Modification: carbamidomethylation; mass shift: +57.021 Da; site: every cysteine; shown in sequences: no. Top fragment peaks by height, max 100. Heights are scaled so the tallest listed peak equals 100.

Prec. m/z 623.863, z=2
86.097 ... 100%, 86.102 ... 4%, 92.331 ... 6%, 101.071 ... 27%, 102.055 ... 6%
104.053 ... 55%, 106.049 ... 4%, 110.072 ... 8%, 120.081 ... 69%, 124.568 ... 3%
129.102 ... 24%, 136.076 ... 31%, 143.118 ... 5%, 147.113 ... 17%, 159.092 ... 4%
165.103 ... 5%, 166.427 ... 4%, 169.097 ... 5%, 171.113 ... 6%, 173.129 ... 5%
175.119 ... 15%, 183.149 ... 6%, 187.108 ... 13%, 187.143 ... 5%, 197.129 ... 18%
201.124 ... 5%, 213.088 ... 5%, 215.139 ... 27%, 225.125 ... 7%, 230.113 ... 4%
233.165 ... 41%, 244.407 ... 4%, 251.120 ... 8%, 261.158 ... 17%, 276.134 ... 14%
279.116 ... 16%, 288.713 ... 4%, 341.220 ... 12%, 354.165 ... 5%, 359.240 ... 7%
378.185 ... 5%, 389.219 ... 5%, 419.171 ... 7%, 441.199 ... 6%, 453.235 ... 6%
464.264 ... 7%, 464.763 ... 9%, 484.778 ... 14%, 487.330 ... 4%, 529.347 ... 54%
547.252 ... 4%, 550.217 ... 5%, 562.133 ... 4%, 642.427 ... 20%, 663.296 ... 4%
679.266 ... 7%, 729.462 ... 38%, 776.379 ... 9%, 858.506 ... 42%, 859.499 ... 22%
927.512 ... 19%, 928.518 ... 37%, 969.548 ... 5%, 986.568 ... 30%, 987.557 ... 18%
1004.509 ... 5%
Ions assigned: y1+ = 175.119, y3+ = 359.240, y5+ = 529.347, y6+ = 642.427, y7+ = 729.462, y8+ = 858.506, y9+ = 986.568, b2+ = 261.158, b3+ = 389.219, y9-NH3+ = 969.548, y9-H2O++ = 484.778, a2+ = 233.165, IG-CO internal = 143.118, IG internal = 171.113, SI-CO internal = 173.129, SI internal = 201.124, FQ internal = 276.134, Imm-L/I = 86.097, Imm-Q = 101.071, Imm-E = 102.055, Imm-F = 120.081
Match: IFQESIGLAIR
Posterior probability: 99%
Modifications: none
Elemental formula: C57H95N15O16
Theoretical neutral mass: 1245.7081 Da
Matched intensity: 52%
Cleavages seen: 7 of 10
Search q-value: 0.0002
From protein: Inositol 1,4,5-trisphosphate-gated calcium channel ITPR3 (Itpr3, P70227)
Position in protein: 1749-1759
Observed mass: 1245.711 Da

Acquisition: Origin (species): Mus musculus. Sample details: strain: LLCsr; tumor type: lung cancer; extract: membrane-enriched fraction. The enzyme used for digestion was trypsin. The measurements used Q Exactive as the mass spectrometer and HCD for fragmentation.